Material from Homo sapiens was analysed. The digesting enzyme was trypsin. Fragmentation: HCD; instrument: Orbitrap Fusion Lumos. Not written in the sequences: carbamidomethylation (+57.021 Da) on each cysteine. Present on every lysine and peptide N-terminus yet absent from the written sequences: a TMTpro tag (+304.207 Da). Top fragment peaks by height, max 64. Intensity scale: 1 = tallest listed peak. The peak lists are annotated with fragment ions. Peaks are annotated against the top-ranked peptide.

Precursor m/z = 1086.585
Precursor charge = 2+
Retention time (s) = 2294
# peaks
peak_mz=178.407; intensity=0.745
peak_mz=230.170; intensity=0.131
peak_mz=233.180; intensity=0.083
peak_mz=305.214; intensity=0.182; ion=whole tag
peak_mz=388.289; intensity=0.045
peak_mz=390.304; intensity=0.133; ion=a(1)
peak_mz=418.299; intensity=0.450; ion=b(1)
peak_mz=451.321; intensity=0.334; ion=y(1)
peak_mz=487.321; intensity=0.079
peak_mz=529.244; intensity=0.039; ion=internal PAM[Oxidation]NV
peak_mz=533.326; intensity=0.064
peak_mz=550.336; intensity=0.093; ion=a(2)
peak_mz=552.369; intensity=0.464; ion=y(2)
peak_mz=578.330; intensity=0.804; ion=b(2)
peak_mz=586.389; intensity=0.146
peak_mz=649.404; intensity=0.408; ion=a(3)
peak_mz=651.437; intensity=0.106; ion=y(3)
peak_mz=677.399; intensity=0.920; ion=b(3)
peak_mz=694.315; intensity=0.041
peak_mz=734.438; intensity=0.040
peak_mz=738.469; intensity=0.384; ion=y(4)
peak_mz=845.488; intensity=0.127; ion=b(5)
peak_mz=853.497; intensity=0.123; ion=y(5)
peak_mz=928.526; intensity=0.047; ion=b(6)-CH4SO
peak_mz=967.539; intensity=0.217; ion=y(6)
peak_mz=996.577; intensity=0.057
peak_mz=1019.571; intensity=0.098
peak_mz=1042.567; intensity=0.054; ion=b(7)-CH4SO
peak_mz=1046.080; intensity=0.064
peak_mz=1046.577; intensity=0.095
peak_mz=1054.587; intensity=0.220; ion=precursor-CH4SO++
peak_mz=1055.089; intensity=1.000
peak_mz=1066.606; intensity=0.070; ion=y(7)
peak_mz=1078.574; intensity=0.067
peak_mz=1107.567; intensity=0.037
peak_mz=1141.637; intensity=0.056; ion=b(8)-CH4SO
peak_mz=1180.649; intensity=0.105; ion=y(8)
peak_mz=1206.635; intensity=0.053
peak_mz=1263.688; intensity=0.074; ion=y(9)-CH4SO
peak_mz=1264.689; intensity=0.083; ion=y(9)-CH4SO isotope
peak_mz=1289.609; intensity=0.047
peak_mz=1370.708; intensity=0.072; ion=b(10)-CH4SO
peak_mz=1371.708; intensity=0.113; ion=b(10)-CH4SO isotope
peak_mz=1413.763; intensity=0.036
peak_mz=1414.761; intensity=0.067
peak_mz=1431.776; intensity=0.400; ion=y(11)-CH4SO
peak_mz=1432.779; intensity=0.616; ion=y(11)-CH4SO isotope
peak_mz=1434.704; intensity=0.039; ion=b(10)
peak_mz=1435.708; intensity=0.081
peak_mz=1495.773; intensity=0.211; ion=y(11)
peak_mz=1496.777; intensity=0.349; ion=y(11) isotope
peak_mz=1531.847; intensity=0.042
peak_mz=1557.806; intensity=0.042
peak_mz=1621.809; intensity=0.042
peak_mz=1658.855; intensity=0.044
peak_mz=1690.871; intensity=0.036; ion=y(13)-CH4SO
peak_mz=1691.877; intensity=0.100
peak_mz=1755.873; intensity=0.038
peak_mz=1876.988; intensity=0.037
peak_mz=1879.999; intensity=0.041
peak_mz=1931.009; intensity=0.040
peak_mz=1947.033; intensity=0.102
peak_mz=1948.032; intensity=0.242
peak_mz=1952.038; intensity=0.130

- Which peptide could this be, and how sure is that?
  LCVPAM[Oxidation]NVNDSVTK
P(correct): 0.99
Other candidates: none close

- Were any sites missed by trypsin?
  None.

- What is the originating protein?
  S-adenosylhomocysteine hydrolase-like protein 1 (AHCYL1, O43865), residues 271 to 284; the same sequence is also encoded elsewhere (other genes: 1).